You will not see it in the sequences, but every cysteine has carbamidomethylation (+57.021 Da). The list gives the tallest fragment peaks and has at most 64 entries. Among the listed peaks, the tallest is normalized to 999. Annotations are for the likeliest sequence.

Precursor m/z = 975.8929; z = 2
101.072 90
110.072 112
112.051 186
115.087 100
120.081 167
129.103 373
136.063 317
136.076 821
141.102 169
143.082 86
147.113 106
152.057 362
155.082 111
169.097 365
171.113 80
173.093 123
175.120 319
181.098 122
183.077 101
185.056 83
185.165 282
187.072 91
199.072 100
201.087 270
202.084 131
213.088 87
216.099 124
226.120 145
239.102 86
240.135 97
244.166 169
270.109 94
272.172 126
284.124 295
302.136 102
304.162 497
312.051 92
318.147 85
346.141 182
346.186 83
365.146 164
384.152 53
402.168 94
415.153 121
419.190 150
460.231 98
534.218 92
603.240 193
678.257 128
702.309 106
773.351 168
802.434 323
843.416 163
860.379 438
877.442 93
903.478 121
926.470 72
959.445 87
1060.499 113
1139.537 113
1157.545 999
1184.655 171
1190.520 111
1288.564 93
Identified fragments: 136.076 imm Y; 171.113 internal-AV; 173.093 a2; 175.120 y1; 183.077 b2-H2O; 201.087 b2; 202.084 internal-SN; 304.162 y2; 346.141 b3-H2O; 365.146 internal-YSN; 402.168 y3-NH3; 419.190 y3; 534.218 y4; 603.240 y5-H3PO4; 678.257 b6-H2O; 702.309 y6-H3PO4; 773.351 y7-H3PO4; 860.379 y8-H3PO4; 959.445 y9-H3PO4; 1060.499 y10-H3PO4; 1157.545 y11-H3PO4
Best candidate: EAYSNMPTVSAVS(ph)DDER, probability 99%
Modified residues: phosphorylation on S13
Formula: C76H120N21O35PS
Monoisotopic mass: 1949.7714 Da
Error: -0.1 ppm
Backbone bonds with an ion: 5 of 16
Measured neutral mass: 1949.771 Da
Stretches of unproven order: E1-A2, Y3-S13

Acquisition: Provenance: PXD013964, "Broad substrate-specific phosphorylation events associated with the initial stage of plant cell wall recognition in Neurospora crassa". The sample was prepared from Neurospora crassa. MS used: Q Exactive.